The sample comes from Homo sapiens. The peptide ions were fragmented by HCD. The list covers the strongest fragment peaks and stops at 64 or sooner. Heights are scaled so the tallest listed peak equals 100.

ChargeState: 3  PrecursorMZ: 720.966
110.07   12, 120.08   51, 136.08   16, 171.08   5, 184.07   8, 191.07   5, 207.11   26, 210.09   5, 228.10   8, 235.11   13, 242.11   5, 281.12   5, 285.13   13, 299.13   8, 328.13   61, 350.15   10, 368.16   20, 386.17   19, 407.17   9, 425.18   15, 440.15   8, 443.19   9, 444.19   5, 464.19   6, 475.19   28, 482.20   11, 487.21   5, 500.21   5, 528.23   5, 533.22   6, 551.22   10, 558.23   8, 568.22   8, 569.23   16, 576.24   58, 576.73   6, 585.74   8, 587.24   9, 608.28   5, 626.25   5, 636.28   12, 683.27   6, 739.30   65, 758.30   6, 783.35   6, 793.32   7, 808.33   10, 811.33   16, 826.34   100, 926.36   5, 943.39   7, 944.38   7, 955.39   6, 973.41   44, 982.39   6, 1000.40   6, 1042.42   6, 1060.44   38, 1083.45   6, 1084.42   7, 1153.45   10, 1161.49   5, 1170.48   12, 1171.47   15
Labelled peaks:
- 191.07: y2
- 328.13: y3
- 475.19: y4
- 576.24: y5
- 739.30: y6
- 826.34: y7
- 973.41: y8
- 487.21: y8++
- 1060.44: y9
- 1161.49: y10
- 299.13: b4
- 386.17: b5
- 443.19: b6
- 500.21: b7
- 587.24: b8
- 758.30: b11
- 943.39: b13
- 1000.40: b14
- 558.23: y5-H2O
- 808.33: y7-H2O
- 955.39: y8-H2O
- 1042.42: y9-H2O
- 184.07: b3-H2O
- 281.12: b4-H2O
- 368.16: b5-H2O
- 425.18: b6-H2O
- 482.20: b7-H2O
- 569.23: b8-H2O
- 626.25: b9-H2O
- 683.27: b10-H2O
- 811.33: b12-H2O
- 926.36: b13-NH3
- 982.39: b14-H2O
- 1083.45: b15-H2O
- 1084.42: b15-NH3
- 1170.48: b16-H2O
- 1171.47: b16-NH3
- 207.11: internal SF-CO
- 235.11: internal SF
- 242.11: internal SGP
- 285.13: internal FH
- 110.07: immonium H
- 120.08: immonium F
- 136.08: immonium Y
Call: GSGPSGGSGGGANGTSFSYTFHGD
Est. probability: 99%
Lower-ranked matches: n/a
Calculated mass: 2159.8781 Da
Bond coverage: 16 of 23
Protein: DnaJ homolog subfamily B member 1 (DNAJB1, P25685)
Position in protein: 74-97
Species: Homo sapiens
Residues the ladder does not order: G1-P4, A12-N13, G23-D24